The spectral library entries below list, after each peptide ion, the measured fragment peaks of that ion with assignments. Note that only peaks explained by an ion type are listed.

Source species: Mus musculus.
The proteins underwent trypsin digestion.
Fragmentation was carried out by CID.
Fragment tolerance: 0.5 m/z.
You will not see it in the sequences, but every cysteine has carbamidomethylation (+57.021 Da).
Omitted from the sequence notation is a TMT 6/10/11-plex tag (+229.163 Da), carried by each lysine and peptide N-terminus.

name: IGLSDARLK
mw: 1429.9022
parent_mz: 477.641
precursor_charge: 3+
mz_array: [315.1, 343.2, 358.8, 376.2, 393.6, 460.2, 462.9, 513.2, 544.9, 715.2]
intensity_array: [0.048, 0.051, 1.000, 0.048, 0.021, 0.515, 0.099, 0.089, 0.193, 0.326]
assignment: ["a1", "b1", "y4^2+", "y1", "b6^2+", "y6^2+", "b7-18^2+", "b3", "y8^2+", "b5"]
Probability: 0.95

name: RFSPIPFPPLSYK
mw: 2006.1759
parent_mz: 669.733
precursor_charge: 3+
mz_array: [376.2, 415.7, 464.4, 467.2, 537.8, 539.2, 586.2, 626.2, 734.9, 739.4, 830.3, 836.4, 933.4, 934.3, 1074.4, 1075.5]
intensity_array: [0.242, 0.038, 0.058, 1.000, 0.348, 0.074, 0.154, 0.083, 0.084, 0.072, 0.105, 0.202, 0.097, 0.038, 0.271, 0.033]
assignment: ["y1", "b5^2+", "b6^2+", "y6^2+", "b7^2+", "y2", "b8^2+", "y3", "b11^2+", "y4", "b5", "y5", "y6", "y6 M+1", "b7", "b7 M+1"]
Probability: 0.99

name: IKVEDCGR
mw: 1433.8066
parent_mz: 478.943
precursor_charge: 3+
mz_array: [350.8, 392.2, 393.2, 400.3, 464.9, 472.9, 507.1, 522.4, 546.8, 602.3, 621.9, 630.6]
intensity_array: [0.029, 0.369, 0.036, 0.034, 0.126, 0.080, 0.025, 1.000, 0.071, 0.045, 0.022, 0.091]
assignment: ["b2^2+", "y3", "y3 M+1", "b3^2+", "b4^2+", "parent-18^3+", "y4", "b5^2+", "y7^2+", "b6^2+", "b7-18^2+", "b7^2+"]
Probability: 0.99